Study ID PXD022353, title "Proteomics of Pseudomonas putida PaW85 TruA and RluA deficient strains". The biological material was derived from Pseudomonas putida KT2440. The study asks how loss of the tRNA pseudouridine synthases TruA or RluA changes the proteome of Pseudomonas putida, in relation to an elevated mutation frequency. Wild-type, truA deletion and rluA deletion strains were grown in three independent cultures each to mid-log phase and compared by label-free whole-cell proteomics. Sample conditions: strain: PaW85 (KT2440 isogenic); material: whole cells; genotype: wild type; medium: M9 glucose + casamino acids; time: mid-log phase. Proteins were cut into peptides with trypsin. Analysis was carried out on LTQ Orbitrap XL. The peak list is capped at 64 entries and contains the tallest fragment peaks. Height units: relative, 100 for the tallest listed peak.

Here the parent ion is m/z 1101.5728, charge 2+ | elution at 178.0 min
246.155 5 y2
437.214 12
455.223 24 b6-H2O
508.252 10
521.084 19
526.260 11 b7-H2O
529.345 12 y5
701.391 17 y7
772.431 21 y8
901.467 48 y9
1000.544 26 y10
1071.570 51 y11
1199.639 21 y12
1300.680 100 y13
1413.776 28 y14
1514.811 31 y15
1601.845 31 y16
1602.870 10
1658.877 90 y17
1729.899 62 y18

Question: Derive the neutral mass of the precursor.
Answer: That works out to 2201.131 Da: (m/z − 1.00728) × 2.

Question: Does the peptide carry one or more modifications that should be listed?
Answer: Modifications to report: none.

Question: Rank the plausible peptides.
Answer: AGATTAAGSTITQAVEAGDLAVAR
Confidence: near certain
Competing matches: n/a

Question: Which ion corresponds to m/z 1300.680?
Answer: The peak at m/z 1300.680 is y13: the last 13 residues (TQAVEAGDLAVAR), charge 1+.

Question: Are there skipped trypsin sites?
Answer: Zero missed sites.

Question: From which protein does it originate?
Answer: Bifunctional protein GlmU (glmU, Q88BX6), residues 414 to 437.